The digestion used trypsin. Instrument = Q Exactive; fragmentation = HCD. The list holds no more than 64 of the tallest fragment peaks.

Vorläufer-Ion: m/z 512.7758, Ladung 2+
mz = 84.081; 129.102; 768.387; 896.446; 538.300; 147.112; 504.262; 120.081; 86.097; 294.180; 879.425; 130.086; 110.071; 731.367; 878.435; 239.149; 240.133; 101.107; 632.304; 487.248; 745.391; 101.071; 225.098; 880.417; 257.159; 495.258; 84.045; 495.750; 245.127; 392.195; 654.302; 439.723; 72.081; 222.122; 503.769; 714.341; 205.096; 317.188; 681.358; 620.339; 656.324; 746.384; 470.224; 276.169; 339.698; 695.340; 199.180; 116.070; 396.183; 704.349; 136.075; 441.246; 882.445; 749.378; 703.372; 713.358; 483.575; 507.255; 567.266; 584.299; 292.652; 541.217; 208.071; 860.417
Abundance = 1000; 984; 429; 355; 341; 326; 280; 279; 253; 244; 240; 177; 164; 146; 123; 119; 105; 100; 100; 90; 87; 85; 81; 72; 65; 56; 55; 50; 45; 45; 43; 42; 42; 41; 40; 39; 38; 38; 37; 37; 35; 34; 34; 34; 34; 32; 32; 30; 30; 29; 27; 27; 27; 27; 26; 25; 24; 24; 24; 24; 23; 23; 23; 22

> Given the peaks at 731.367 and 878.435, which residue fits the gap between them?
The observed gap, 147.068, agrees with the residue mass of phenylalanine (F), 147.068.

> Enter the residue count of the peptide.
Length: 8 residues.

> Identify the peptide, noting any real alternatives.
1. KDDKMLFK - 85%
2. something unlisted - 15%

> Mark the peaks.
147.11 y1
294.18 y2
538.30 y4
896.45 y7
487.25 b4
731.37 b6
878.44 b7
439.72 b7²⁺
129.10 y1-H2O
130.09 y1-NH3
276.17 y2-H2O
879.43 y7-NH3
470.22 b4-NH3
713.36 b6-H2O
714.34 b6-NH3
860.42 b7-H2O
101.11 a1
703.37 a6
503.77 precursor-H2O²⁺
504.26 precursor-NH3²⁺
392.20 internal MLF
84.08 imm K-NH3
86.10 imm L/I
120.08 imm F

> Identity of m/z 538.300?
Ion y4 is the peak at m/z 538.300: the last 4 residues (MLFK), charge 1+.

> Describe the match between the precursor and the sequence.
Theoretical m/z 512.7784; mass error -5.1 ppm.

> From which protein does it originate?
Testicular spindle-associated protein SHCBP1L (SHCBP1L, Q9BZQ2), residues 619 to 626.